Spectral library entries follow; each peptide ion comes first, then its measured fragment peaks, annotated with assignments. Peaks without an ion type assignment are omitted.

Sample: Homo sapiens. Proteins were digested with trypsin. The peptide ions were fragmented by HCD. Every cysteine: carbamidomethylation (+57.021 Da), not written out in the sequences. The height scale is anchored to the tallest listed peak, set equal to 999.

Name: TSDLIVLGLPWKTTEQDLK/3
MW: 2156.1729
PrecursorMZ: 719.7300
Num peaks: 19
101.071 330 imm Q
102.056 181 imm E
129.103 999 y1-H2O+
130.087 374 y1-NH3+
147.113 533 y1+
161.092 377 a2+
171.076 249 b2-H2O+
189.087 217 b2+
260.198 307 y2+
270.182 420 int VLG
286.103 404 b3-H2O+
304.114 920 b3+
412.236 214 int PWK
417.200 283 b4+
623.327 289 y10++
733.366 214 y6+
834.417 279 y7+
962.505 183 y8+
1245.645 433 y10+
Conf.: 99%

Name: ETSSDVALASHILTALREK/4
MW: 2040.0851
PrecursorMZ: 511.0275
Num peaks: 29
102.055 146 a1+
110.071 216 imm H
147.076 235 int SS-CO
157.060 208 int SS-H2O
157.133 296 int AL-CO
175.071 175 int SS
185.128 190 int AL
187.107 527 int DV-CO
203.102 132 a2+
213.086 226 b2-H2O+
215.102 202 int DV
225.097 206 int SH
272.086 279 int SSD-H2O
290.097 318 int SSD
296.134 269 int ASH
338.180 148 int SHI
409.217 271 int LASH
540.827 269 y9++
545.338 137 y4+
584.343 349 y10++
616.375 217 y5+
619.862 698 y11++
676.404 562 y12++
711.922 847 y13++
717.423 592 y6+
761.455 157 y14++
818.968 131 y15++
830.506 999 y7+
943.589 498 y8+
Conf.: 99%

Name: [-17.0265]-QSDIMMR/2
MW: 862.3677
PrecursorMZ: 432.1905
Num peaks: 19
112.088 22 imm R-NH3
157.108 32 y1-H2O+
158.093 100 y1-NH3+
171.077 54 a2+
175.119 598 y1+
181.061 85 b2-H2O+
199.072 53 b2+
235.093 84 int MM-CO
263.088 46 int MM
289.133 167 y2-NH3+
296.089 42 b3-H2O+
306.159 489 y2+
314.098 72 b3+
399.188 229 a4+
420.174 63 y3-NH3+
427.184 54 b4+
437.200 999 y3+
550.285 112 y4+
665.311 26 y5+
Conf.: 99%